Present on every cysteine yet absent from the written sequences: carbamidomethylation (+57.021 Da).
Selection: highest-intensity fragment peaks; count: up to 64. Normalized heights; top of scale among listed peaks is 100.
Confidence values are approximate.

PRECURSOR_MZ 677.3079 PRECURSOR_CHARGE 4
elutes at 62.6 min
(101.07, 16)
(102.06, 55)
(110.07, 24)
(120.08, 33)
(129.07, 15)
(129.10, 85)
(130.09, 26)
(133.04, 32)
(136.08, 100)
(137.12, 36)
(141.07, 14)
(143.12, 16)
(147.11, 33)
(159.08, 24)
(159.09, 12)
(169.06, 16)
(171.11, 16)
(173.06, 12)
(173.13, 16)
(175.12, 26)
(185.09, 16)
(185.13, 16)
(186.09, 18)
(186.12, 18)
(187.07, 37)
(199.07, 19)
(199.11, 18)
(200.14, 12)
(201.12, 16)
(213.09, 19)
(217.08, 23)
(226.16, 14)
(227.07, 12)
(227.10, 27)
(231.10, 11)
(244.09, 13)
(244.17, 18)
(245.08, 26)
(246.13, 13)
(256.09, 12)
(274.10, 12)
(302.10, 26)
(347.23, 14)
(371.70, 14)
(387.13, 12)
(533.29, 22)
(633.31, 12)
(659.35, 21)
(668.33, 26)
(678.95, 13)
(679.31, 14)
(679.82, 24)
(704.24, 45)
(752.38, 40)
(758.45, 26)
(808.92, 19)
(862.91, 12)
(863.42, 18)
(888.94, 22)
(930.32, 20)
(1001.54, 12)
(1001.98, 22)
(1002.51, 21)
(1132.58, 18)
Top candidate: TDGEGEDPECLGEGKMENPKGESLK, 99%
PTMs: only the fixed ones; Chemical formula: C109H176N30O46S2; Calculated monoisotopic mass: 2705.1796 Da; Bonds covered: 12 of 24; Taxon: Homo sapiens; Precursor neutral mass: 2705.202 Da
Peaks accounted for:
imm E 102.06
y1-H2O 129.10
y1-NH3 130.09
imm C(cam) 133.04
y1 147.11
b2-H2O 199.07
b2 217.08
internal-GEG 244.09
b3-H2O 256.09
b3 274.10
internal-DGE 302.10
y3 347.23
internal-PEC 387.13
y5 533.29
y12++ 659.35
y18+++ 668.33
b7 704.24
y14++ 752.38
y7 758.45
y15++ 808.92
y16++ 888.94
b9 930.32
y18++ 1001.98
y10 1132.58

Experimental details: This one is from Homo sapiens. Conditions of this sample: material: breast tumour tissue (FFPE) spiked with super-SILAC mix. Protein digestion was performed with trypsin. Peptide fragmentation: HCD.